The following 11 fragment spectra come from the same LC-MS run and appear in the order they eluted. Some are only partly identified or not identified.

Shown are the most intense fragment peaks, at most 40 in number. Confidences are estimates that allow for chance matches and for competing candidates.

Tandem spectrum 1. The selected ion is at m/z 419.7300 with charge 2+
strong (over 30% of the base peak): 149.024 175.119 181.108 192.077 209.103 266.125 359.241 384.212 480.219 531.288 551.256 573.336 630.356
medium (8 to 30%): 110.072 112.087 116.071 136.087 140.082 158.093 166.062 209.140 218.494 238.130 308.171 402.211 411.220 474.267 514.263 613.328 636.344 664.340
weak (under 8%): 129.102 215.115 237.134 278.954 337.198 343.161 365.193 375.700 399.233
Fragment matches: 175.119: y_1 +R | 359.241: y_3 +AL | 531.288: y_4 +D[+57.0215] | 630.356: y_5 +V | 384.212: y_6++ +H | 209.103: b_2 +AH | 308.171: b_3 +V | 480.219: b_4 +D[+57.0215] | 551.256: b_5 +A | 664.340: b_6 +L | 158.093: y_1-NH3 | 514.263: y_4-NH3 | 613.328: y_5-NH3 | 375.700: y_6-NH3++ | 181.108: a_2 | 636.344: a_6 | 411.220: p-NH3++ | 209.140: int(HV-CO) | 237.134: int(HV) | 343.161: int(VD[+57.0215]A) | 110.072: imm H | 112.087: imm R-NH3
Putative peptide: AHVD[+57.0215]ALR (0.75)

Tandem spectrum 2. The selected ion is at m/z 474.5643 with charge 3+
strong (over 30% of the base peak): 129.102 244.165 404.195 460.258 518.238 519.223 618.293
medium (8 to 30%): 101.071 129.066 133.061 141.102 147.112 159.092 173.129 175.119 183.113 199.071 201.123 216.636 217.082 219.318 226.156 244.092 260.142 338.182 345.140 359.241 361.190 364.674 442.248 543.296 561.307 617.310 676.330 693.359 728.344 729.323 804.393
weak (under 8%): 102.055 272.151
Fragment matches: 147.112: y_1 +K | 244.165: y_2 +P | 404.195: y_3 +C[+57.0215] | 519.223: y_4 +N[+0.9840] | 618.293: y_5 +V | 260.142: b_2 +KM | 361.190: b_3 +T | 460.258: b_4 +V | 561.307: b_5 +T | 676.330: b_6 +D | 804.393: b_7 +Q | 129.102: y_1-H2O | 226.156: y_2-H2O | 729.323: y_6-NH3 | 442.248: b_4-H2O | 543.296: b_5-H2O | 272.151: b_5-H2O++ | 173.129: int(TV-CO) | 183.113: int(TV-H2O) | 199.071: int(TD-H2O) | 201.123: int(TV) | 217.082: int(TD) | 244.092: int(DQ) | 345.140: int(TDQ) | 101.071: imm Q
Putative peptide: KMTVTDQVN[+0.9840]C[+57.0215]PK (0.98)
Monoisotopic mass: 1420.6690 Da; Source protein: Apolipoprotein D (APOD, P05090); Taxon: Homo sapiens

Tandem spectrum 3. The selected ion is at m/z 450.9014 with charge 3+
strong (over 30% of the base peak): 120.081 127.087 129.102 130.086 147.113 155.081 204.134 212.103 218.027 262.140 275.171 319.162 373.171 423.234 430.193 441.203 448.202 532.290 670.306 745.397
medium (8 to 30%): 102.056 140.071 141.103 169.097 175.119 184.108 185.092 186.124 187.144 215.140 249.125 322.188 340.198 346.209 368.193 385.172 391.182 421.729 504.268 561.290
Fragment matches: 147.113: y_1 +K | 262.140: y_2 +D | 391.182: y_3 +E | 504.268: y_4 +L | 129.102: y_1-H2O | 130.086: y_1-NH3 | 373.171: y_3-H2O | 141.103: b_2-H2O++ | 102.056: imm E | 120.081: imm F
Putative peptide: [+57.0215]-LKEFGNTLEDK (0.25)

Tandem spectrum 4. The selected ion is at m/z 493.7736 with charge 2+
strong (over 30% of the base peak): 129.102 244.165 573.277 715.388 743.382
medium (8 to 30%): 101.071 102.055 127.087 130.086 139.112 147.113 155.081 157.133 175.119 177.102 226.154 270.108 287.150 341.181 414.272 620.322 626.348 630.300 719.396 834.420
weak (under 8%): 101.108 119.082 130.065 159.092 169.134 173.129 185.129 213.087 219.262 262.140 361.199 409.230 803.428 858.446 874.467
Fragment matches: 147.113: y_1 +K | 244.165: y_2 +P | 414.272: y_4 +GL | 626.348: y_6 +PD | 361.199: b_2 +[+57.0215]-FR | 573.277: b_4 +PD | 630.300: b_5 +G | 743.382: b_6 +L | 129.102: y_1-H2O | 130.086: y_1-NH3 | 226.154: y_2-H2O | 177.102: a_1 | 715.388: a_6 | 213.087: int(PD) | 270.108: int(PDG) | 101.108: imm K
Putative peptide: [+57.0215]-FRPDGLPK (0.65)

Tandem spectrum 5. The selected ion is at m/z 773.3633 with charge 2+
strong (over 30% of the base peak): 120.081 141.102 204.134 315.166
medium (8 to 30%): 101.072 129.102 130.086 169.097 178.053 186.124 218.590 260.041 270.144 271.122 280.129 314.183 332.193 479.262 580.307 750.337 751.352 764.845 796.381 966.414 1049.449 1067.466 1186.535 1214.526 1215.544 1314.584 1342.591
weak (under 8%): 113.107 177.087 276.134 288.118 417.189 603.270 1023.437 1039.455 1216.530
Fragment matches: no assignments
Putative peptide: no reliable match

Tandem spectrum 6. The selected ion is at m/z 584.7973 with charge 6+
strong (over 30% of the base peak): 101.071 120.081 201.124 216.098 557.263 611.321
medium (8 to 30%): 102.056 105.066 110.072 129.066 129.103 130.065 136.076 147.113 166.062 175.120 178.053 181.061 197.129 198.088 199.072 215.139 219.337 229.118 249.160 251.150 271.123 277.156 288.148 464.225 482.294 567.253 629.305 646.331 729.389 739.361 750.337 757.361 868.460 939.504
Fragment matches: 175.120: y_1 +R | 611.321: y_5 | 868.460: y_8 +GSL | 939.504: y_9 +A | 251.150: b_2 +IH | 629.305: b_6 | 757.361: b_7 +Q | 464.225: b_5-H2O | 739.361: b_7-H2O | 198.088: int(AGS-H2O) | 216.098: int(AGS) | 101.071: imm Q | 102.056: imm E | 110.072: imm H | 120.081: imm F
Putative peptide: IHSGSFQSQVELSNDQEKAHLDIAGSLEGHLR as its M+1 isotope (0.60)

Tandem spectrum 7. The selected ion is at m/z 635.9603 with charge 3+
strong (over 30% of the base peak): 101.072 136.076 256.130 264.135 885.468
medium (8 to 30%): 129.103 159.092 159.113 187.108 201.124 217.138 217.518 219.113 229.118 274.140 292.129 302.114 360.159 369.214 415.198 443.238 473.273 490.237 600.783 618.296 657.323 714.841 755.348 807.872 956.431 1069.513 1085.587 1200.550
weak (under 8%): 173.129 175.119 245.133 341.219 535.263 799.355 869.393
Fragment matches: 175.119: y_1 +R | 490.237: y_4 +NSN | 618.296: y_5 +Q | 755.348: y_6 +H | 869.393: y_7 +N | 956.431: y_8 +S | 1069.513: y_9 +I | 535.263: y_9++ | 1200.550: y_10 +M | 600.783: y_10++ | 657.323: y_11++ +I | 714.841: y_12++ +D | 807.872: y_13++ +W | 292.129: b_2 +[+57.0215]-AY | 799.355: y_13-NH3++ | 101.072: a_1 | 264.135: a_2 | 173.129: int(IS-CO) | 201.124: int(IS) | 217.138: int(IM-CO) | 229.118: int(DI) | 245.133: int(IM) | 302.114: int(WD) | 360.159: int(DIM) | 415.198: int(WDI) | 136.076: imm Y | 159.092: imm W
Putative peptide: [+57.0215]-AYWDIMISNHQNSNR (0.60)

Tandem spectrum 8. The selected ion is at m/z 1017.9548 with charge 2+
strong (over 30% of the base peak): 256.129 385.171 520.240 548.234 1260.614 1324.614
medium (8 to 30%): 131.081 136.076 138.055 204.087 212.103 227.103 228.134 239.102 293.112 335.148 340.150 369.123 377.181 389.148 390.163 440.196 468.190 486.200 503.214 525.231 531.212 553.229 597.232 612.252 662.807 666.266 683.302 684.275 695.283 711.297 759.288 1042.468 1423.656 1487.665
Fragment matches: 335.148: y_2 +C[+57.0215]R | 612.252: y_4 +NY | 759.288: y_5 +M[+15.9949] | 1042.468: y_8 +GLI | 1324.614: y_11 +PNA | 662.807: y_11++ | 1487.665: y_12 +Y | 256.129: b_2 +[+57.0215]-TP | 385.171: b_3 +E | 548.234: b_4 +Y | 711.297: b_5 +Y | 1423.656: b_12 | 1260.614: y_11-CH4SO | 131.081: a_1 | 228.134: a_2 | 520.240: a_4 | 683.302: a_5 | 212.103: int(PN) | 227.103: int(PE) | 293.112: int(EY) | 390.163: int(PEY) | 553.229: int(PEYY) | 136.076: imm Y
Putative peptide: [+57.0215]-TPEYYPNAGLIM[+15.9949]NYC[+57.0215]R (0.40)

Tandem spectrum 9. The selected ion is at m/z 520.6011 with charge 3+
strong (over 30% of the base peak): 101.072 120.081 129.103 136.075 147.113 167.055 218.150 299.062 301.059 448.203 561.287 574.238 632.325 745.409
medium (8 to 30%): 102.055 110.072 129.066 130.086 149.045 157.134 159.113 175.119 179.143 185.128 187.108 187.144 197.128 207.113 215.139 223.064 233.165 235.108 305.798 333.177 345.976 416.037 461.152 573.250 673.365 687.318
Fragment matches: 147.113: y_1 +K | 218.150: y_2 +A | 333.177: y_3 +D | 448.203: y_4 +D | 561.287: y_5 +L | 632.325: y_6 +A | 745.409: y_7 +I | 215.139: b_2 +IT | 574.238: b_5 +EN[+0.9840]D | 687.318: b_6 +I | 129.103: y_1-H2O | 130.086: y_1-NH3 | 197.128: b_2-H2O | 187.144: a_2 | 461.152: int(TEN[+0.9840]D) | 101.072: imm Q | 102.055: imm E
Putative peptide: ITEN[+0.9840]DIQIALDDAK (0.75); else ITENDIQIALDDAK as its M+1 isotope (0.10)
Source protein: Apolipoprotein B-100 (APOB, P04114); Taxon: Homo sapiens

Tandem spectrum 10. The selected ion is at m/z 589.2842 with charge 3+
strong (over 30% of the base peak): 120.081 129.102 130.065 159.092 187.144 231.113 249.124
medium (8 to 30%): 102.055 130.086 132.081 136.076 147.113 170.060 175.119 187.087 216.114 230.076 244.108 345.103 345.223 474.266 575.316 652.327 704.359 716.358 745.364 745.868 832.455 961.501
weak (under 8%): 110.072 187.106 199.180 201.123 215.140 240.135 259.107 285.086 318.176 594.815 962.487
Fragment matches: 175.119: y_1 +R | 345.223: y_3 +GL | 474.266: y_4 +E | 575.316: y_5 +T | 704.359: y_6 +E | 832.455: y_7 +K | 961.501: y_8 +E | 594.815: y_10++ +NL | 652.327: y_11++ +D | 745.364: y_12++ +W | 259.107: b_2-H2O | 102.055: a_1 | 249.124: a_2 | 230.076: int(DN) | 120.081: imm F | 159.092: imm W | 745.868: y_12++ iso1
Putative peptide: EFWDNLEKETEGLR (0.99)
Monoisotopic mass: 1764.8319 Da; Source protein: Apolipoprotein A-I (APOA1, P02647); Taxon: Homo sapiens; Peptide ends: one end was not made by the enzyme

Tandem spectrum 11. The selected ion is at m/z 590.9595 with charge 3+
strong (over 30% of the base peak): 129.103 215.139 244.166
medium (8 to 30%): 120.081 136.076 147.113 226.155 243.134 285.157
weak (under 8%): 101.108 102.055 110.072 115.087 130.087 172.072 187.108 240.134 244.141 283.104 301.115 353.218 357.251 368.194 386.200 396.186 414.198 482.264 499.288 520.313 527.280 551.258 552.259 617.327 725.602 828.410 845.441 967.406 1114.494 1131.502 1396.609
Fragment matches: 147.113: y_1 +K | 244.166: y_2 +P | 357.251: y_3 +L | 520.313: y_4 +Y | 1131.502: y_9 | 243.134: b_2 +IE | 414.198: b_4 +GN | 527.280: b_5 +L | 129.103: y_1-H2O | 130.087: y_1-NH3 | 226.155: y_2-H2O | 617.327: y_5-NH3 | 967.406: y_8-NH3 | 396.186: b_4-H2O | 1396.609: b_12-H2O | 215.139: a_2 | 386.200: a_4 | 499.288: a_5 | 172.072: int(GN) | 283.104: int(EGN-H2O) | 285.157: int(GNL) | 301.115: int(EGN) | 101.108: imm K | 102.055: imm E | 120.081: imm F | 136.076: imm Y
Putative peptide: IEGNLIFDPNNYLPK with an aluminium ion in place of three protons (+23.958 Da) (unlocalised) (0.90)
Source protein: Apolipoprotein B-100 (APOB, P04114); Taxon: Homo sapiens

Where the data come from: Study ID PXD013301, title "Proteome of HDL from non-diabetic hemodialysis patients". The sample under study is from Homo sapiens. Conditions of this sample: material: HDL from plasma; clinical group: hemodialysis, non-diabetic. Peptides were produced with trypsin as the protease. The measurements were made on Q Exactive.